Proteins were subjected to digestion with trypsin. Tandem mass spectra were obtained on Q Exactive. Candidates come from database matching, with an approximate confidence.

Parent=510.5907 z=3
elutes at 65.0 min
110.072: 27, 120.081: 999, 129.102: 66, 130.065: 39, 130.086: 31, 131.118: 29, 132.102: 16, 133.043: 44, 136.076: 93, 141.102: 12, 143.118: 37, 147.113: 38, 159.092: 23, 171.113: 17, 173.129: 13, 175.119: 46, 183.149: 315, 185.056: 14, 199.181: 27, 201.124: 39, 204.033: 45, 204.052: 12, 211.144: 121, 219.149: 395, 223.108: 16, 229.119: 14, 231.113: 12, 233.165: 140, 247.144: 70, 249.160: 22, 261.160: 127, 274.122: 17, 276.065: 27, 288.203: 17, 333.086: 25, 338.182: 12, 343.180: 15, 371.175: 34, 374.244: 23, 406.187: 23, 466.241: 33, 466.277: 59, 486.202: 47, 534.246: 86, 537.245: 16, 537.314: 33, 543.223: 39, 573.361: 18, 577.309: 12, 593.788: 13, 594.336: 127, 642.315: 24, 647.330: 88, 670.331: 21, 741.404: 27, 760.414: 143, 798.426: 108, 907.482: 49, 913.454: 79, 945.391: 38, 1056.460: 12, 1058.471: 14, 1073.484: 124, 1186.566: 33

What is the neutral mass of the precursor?
Take the m/z, subtract 1.00728, multiply what remains by 3, and you get 1528.750 Da.

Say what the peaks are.
120.081: imm(F), 219.149: a2+, 183.149: PL-CO internal, 594.336: y5+, 1073.484: y9+, 211.144: PL internal, 798.426: y7+, 136.076: imm(Y), 913.454: y8+, 247.144: b2+, 129.102: y1-H2O+, 466.277: y3+, 486.202: PLC(cam)D internal, 133.043: imm(C(cam)), 543.223: PLC(cam)DG internal, 147.113: y1+, 371.175: PLC(cam) internal, 1186.566: y10+, 537.314: y4+, 130.086: y1-NH3+, 741.404: y6+, 276.065: C(cam)D internal, 333.086: C(cam)DG internal, 642.315: y11++, 274.122: LC(cam) internal, 537.245: y9++, 593.788: y10++, 577.309: y5-NH3+, 1056.460: y9-NH3+

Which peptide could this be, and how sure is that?
FVPLC(cam)DGFGAYRK - near certain, 99%

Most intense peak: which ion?
m/z: 120.081 | Ion: imm(F) | Description: the immonium ion of phenylalanine

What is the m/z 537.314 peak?
The peak at m/z 537.314 is the ion y4+, which here means the last 4 residues (AYRK), charge 1+.